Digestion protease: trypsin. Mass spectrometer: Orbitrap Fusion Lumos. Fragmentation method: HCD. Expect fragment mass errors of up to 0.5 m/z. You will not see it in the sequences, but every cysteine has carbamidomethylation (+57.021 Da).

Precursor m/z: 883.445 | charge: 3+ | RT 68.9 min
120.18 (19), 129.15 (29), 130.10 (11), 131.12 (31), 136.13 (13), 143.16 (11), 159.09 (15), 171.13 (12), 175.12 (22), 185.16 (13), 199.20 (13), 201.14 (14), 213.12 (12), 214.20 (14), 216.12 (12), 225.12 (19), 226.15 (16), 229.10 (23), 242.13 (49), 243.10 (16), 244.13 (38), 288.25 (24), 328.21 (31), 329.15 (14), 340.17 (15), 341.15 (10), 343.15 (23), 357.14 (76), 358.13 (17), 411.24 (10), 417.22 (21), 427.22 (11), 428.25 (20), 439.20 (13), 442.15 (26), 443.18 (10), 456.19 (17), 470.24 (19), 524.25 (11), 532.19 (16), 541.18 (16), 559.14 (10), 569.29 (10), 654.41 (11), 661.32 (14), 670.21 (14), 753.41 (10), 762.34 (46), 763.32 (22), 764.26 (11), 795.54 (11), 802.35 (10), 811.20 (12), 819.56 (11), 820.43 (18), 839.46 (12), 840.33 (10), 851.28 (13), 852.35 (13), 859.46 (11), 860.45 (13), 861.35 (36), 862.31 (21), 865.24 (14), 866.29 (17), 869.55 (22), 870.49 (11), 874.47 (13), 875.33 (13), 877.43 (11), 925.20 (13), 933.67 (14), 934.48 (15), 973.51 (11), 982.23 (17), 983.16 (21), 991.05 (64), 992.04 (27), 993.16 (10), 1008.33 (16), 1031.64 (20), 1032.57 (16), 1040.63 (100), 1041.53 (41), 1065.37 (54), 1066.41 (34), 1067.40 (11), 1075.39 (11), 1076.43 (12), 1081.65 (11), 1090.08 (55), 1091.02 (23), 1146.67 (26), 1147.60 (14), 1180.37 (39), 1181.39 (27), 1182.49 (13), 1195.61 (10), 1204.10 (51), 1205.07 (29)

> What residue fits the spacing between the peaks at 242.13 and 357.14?
The gap amounts to 115.01; the matching residue is aspartate (D) at residue mass 115.03.

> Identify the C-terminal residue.
Arginine (R)

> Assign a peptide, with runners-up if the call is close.
1. LQDLVVNEVDTNKDGFVTEDEIR: very strong

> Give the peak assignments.
y18(2+) (1040.63) | b3 (357.14) | y17(2+) (991.05) | y19(2+) (1090.08) | y9 (1065.37) | y21(2+) (1204.10) | b2 (242.13) | y6 (762.34) | y10 (1180.37) | y7 (861.35) | y9+i (1066.41) | y10+i (1181.39) | y20(2+) (1146.67) | y2 (288.25) | y15(2+) (869.55) | y1 (175.12) | y6+i (763.32) | y7+i (862.31) | y3 (417.22) | b4 (470.24) | b2-NH3 (225.12) | imm(F) (120.18) | b3+i (358.13) | y8 (1008.33) | y4 (532.19) | b3-NH3 (340.17) | y5 (661.32) | b5 (569.29)

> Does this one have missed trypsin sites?
1 (after K13).

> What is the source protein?
Reticulocalbin-3 (A0A913XAP7), residues 153 to 175 (other genes whose proteins hold it: 1).

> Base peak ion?
The signal at m/z 1040.63 is annotated y18(2+): the last 18 residues (VNEVDTNKDGFVTEDEIR), charge 2+.